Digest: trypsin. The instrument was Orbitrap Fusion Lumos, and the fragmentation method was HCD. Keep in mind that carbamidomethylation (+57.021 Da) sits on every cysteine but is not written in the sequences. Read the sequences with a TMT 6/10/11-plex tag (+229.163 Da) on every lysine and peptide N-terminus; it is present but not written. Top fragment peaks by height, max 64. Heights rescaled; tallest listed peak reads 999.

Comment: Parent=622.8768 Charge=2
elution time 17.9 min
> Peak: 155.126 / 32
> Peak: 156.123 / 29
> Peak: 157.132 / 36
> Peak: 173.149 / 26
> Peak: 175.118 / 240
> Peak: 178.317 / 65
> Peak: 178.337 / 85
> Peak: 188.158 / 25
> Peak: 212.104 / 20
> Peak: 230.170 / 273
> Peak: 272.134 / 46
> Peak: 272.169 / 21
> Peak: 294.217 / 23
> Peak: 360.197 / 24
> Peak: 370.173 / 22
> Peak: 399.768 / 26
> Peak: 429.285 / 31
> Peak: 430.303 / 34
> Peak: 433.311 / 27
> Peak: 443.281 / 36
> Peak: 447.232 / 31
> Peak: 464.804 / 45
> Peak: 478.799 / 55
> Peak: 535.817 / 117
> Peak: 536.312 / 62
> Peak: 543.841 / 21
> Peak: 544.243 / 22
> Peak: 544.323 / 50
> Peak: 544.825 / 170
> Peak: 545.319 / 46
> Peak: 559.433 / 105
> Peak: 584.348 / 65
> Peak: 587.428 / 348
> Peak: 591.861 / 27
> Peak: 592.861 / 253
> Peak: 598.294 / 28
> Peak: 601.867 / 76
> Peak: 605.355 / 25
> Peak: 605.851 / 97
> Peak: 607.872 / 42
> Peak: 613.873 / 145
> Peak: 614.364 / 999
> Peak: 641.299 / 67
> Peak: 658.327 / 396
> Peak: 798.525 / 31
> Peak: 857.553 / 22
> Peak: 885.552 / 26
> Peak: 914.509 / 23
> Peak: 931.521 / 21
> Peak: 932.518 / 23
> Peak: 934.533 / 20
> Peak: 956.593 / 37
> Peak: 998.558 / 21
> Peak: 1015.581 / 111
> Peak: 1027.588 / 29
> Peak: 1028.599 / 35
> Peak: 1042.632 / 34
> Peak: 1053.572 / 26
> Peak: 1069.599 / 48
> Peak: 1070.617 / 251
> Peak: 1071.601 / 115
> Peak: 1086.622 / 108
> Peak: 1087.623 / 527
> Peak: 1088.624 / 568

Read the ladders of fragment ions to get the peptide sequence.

Given a precursor m/z of 622.8768 and a charge of 2+, the neutral mass equals 1243.739 Da.

From a start of water plus a proton (19.018), the y ions read from the C-terminal end:
y1 175.118: +156.100 = R
y3 360.197: +185.079 = tentatively A + N, or G + Q, order unknown
y4 447.232: +87.035 = S
y6 658.327: +211.095 = tentatively N + P, order unknown
Spacing between the final y ion and MH+: 586.42 = K(+229.16) with the terminal +229.16

Take a proton (1.007) as the start and read the b series from the N-terminus:
b1 587.428: +586.421 = K(+229.16) with the terminal +229.16
b3 798.525: +211.097 = tentatively N + P, order unknown
b4 885.552: +87.027 = S
b5 956.593: +71.041 = A
MH+ - H2O - last b ion: 270.14 = tentatively N + R, order unknown

Between the cleavages of b 956.593 and y 175.118, by the precursor mass: 114.04 = N

The steps fix K[211.097 Da]SANR, where a mass stands for residues that they leave open.

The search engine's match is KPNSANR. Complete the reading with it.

PN weighs 211.096, for the gap of 211.097.
The whole peptide comes to 1243.740 Da, against 1243.739 measured.

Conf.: good, 90%
Explained peaks: y1 175.118 | int. PN 212.104 | cleaved tag 230.170 | y2-NH3 272.134 | y3 360.197 | int. PNSA 370.173 | b4^2 443.281 | y4 447.232 | b5^2 478.799 | b6^2 535.817 | y5-NH3 544.243 | a1 559.433 | b1 587.428 | precursor-H2O^2 613.873 | precursor-NH3^2 614.364 | y6-NH3 641.299 | y6 658.327 | b3 798.525 | b4 885.552 | b5 956.593